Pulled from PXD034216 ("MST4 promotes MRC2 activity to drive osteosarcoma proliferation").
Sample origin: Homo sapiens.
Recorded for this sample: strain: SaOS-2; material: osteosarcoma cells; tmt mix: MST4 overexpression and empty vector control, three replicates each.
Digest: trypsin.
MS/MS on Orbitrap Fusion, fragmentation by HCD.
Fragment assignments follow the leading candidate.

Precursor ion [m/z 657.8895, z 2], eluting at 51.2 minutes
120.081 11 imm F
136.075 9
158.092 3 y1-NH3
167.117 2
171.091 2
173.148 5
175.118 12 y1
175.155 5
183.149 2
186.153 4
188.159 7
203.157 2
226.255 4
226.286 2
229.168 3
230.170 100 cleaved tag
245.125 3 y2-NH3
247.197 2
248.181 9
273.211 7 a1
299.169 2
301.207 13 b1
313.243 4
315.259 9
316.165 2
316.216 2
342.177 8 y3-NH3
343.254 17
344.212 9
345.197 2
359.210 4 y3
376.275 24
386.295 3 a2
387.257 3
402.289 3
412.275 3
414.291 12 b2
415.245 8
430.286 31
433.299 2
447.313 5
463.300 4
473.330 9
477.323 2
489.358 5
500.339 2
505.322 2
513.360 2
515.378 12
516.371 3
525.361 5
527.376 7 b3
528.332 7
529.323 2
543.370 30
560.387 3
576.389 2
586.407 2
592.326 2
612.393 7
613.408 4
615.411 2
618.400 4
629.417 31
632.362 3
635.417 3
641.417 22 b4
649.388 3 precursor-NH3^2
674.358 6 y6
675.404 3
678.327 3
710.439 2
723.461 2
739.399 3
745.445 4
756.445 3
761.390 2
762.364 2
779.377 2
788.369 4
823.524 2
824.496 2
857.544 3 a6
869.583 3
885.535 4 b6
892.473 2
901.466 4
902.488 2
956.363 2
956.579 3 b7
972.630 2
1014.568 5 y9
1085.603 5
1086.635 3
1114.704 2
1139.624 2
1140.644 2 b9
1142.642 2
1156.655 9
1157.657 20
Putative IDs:
1. (tmt)-ALINPFAPSR, probability 0.98
Theoretical neutral mass: 1313.7659 Da
Source protein: GATOR1 complex protein DEPDC5 (DEPDC5, O75140)
Protein positions: 596-605
Species: Homo sapiens
Precursor neutral mass: 1313.764 Da